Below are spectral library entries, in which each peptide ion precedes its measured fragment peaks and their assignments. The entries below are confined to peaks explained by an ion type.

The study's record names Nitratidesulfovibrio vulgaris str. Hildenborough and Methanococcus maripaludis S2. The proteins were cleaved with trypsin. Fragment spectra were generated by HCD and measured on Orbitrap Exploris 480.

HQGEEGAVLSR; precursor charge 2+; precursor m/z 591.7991
101.072  19 (Imm-Q)
102.056  21 (Imm-E)
110.071  575 (Imm-H)
175.119  67 (y1)
245.126  22 (y2-17)
248.115  49 (b2-18)
249.098  168 (b2-17)
262.152  32 (y2)
266.125  399 (b2)
305.136  14 (b3-18)
323.148  19 (b3)
375.236  57 (y3)
452.187  37 (b4)
474.305  53 (y4)
514.263  159 (y10-18^2)
523.265  54 (y10^2)
545.342  21 (y5)
581.234  28 (b5)
582.792  120 (precursor-18^2)
602.364  159 (y6)
709.292  25 (b7)
731.406  97 (y7)
808.359  39 (b8)
860.451  67 (y8)
899.463  21 (y9-18)
917.471  999 (y9)
921.445  18 (b9)
1027.516  56 (y10-18)
1028.503  111 (y10-17)
1045.530  455 (y10)
Probability: 0.99

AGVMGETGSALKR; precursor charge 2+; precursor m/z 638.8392
104.053  95 (Imm-M)
175.119  105 (y1)
200.140  34 (a3)
228.135  421 (b3)
303.215  41 (y2)
318.112  38 (internal-MGE)
331.181  29 (a4)
359.174  32 (b4)
366.722  31 (y7^2)
388.203  52 (a5)
416.196  23 (b5)
459.755  176 (y9^2)
487.336  30 (y4)
516.271  75 (y10-18^2)
516.765  30 (y10-17^2)
525.275  482 (y10^2)
545.242  37 (b6)
574.809  82 (y11^2)
603.320  102 (y12^2)
631.390  271 (y6)
732.438  446 (y7)
861.484  215 (y8)
900.494  56 (y9-18)
901.484  38 (y9-17)
918.502  999 (y9)
1049.544  472 (y10)
Probability: 0.99

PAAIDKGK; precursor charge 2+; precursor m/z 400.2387
129.103  295 (y1-18)
130.087  44 (y1-17)
141.103  549 (a2)
143.082  26 (internal-AA)
147.113  71 (y1)
157.134  50 (internal-AI-28)
169.098  429 (b2)
185.128  34 (internal-AI)
186.124  63 (y2-18)
204.135  147 (y2)
240.135  217 (b3)
244.130  167 (internal-DK)
300.156  25 (internal-AID)
301.151  68 (internal-DKG)
314.218  43 (y3-18)
315.203  63 (y3-17)
325.224  52 (a4)
332.230  264 (y3)
351.712  31 (y7^2)
353.222  36 (b4)
357.213  28 (internal-IDK)
371.193  115 (internal-AAID)
391.235  87 (precursor-18^2)
428.254  27 (internal-AIDK)
429.248  39 (y4-18)
447.258  191 (y4)
468.246  102 (b5)
542.329  27 (y5-18)
560.342  205 (y5)
596.337  26 (b6)
613.370  80 (y6-18)
631.379  895 (y6)
653.364  25 (b7)
684.405  101 (y7-18)
685.395  28 (y7-17)
702.416  999 (y7)
Probability: 0.99